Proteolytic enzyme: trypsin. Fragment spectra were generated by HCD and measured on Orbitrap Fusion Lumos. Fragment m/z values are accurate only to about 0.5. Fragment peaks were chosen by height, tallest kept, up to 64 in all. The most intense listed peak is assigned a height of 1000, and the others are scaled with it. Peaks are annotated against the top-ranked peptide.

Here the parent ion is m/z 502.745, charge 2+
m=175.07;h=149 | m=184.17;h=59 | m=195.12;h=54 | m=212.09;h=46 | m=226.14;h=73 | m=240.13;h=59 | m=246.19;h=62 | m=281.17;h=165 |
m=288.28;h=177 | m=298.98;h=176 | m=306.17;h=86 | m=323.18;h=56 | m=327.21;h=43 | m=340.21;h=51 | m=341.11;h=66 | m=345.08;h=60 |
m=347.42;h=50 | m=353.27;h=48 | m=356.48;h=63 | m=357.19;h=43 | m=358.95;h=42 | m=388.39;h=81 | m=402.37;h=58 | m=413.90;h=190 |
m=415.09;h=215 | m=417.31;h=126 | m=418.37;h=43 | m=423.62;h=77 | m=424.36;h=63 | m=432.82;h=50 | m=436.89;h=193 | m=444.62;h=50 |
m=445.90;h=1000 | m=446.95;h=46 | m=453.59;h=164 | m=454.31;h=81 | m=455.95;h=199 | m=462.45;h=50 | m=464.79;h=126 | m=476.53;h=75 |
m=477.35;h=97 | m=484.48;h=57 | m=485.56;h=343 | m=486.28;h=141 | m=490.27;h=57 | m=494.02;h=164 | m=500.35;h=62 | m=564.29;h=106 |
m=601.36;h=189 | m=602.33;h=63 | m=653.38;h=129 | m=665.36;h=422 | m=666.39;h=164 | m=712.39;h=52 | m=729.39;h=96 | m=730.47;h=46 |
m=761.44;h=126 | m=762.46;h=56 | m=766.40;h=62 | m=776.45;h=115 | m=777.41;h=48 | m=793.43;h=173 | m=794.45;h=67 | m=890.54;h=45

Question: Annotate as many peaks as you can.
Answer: 175.07 -> y1, 184.17 -> a2, 195.12 -> b2-NH3, 212.09 -> b2, 288.28 -> y2, 323.18 -> b3-NH3, 340.21 -> b3, 388.39 -> y6-H2O^2, 417.31 -> y3, 418.37 -> y3 M+1, 436.89 -> y7-H2O^2, 445.90 -> y7^2, 494.02 -> precursor-H2O^2, 564.29 -> y4, 665.36 -> y5, 666.39 -> y5 M+1, 793.43 -> y6, 794.45 -> y6 M+1, 890.54 -> y7

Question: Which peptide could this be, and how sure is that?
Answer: NPQTM(+15.99)EIR
Posterior probability: 0.99

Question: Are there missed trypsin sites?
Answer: Missed cleavages: none.

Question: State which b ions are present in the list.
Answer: b2 and b3.

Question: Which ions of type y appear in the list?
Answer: y1, y2, y3, y4, y5, y6 and y7.

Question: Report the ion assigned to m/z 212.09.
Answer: At m/z 212.09 the ion is b2, which denotes the first 2 residues (NP), charge 1+.